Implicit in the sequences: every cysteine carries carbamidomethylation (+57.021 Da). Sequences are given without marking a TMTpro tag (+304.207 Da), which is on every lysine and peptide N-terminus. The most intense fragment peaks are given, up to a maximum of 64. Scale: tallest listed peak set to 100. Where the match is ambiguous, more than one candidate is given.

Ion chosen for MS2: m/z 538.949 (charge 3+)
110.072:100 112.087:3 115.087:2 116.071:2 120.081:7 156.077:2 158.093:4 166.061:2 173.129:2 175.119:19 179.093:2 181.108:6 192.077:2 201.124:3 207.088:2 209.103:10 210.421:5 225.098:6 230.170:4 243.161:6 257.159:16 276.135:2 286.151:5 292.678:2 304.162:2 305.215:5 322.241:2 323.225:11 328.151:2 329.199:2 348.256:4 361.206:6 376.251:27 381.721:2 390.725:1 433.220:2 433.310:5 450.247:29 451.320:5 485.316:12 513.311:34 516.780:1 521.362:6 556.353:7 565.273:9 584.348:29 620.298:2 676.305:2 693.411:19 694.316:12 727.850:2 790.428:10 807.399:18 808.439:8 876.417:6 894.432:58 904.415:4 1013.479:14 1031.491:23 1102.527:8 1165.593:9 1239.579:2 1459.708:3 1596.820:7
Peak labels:
- y(1), 175.12
- y(3), 450.25
- y(4), 565.27
- y(5), 694.32
- y(6), 807.40
- y(7), 894.43
- y(8), 1031.49
- y(9), 1102.53
- y(10), 1239.58
- y(10) 2+, 620.30
- b(1), 376.25
- b(2), 513.31
- b(2) 2+, 257.16
- b(3), 584.35
- b(3) 2+, 292.68
- b(4) 2+, 361.21
- b(5), 808.44
- b(8), 1165.59
- y(1)-NH3, 158.09
- y(2)-NH3, 286.15
- y(3)-NH3, 433.22
- y(5)-H2O, 676.31
- y(7)-H2O, 876.42
- y(8)-H2O, 1013.48
- b(5)-H2O, 790.43
- b(7)-H2O 2+, 516.78
- a(1), 348.26
- a(2), 485.32
- a(3), 556.35
- int(SL-CO), 173.13
- int(HA-CO), 181.11
- int(SL), 201.12
- int(HS-H2O), 207.09
- int(HA), 209.10
- int(HS), 225.10
- int(FQ), 276.14
- imm H, 110.07
- imm R-NH3, 112.09
- imm F, 120.08
- intact tag, 305.22
Likeliest peptide: AHAHSLEDFQR
Conf.: 99%
Mods: only the fixed ones
Theoretical neutral mass: 1613.8235 Da
Explained intensity: 84%
Backbone bonds with an ion: 9 of 10
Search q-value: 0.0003
Protein match: 3-hydroxyacyl-CoA dehydrogenase type-2 (HSD17B10, A0A9F2KV53)
Taxon: Python bivittatus
Neutral mass: 1613.825 Da
Order not fixed by the main ion series: F9-Q10

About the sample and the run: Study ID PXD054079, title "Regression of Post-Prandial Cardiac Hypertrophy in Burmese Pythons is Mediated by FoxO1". The sample comes from Python bivittatus. The sample: material: heart ventricle tissue; mixed: pooled feeding timepoints (TMT multiplex). The peptides come from proteins digested with trypsin. MS instrument: Q Exactive HF-X. Fragments with a clear isotope pattern were recalculated as singly charged ions.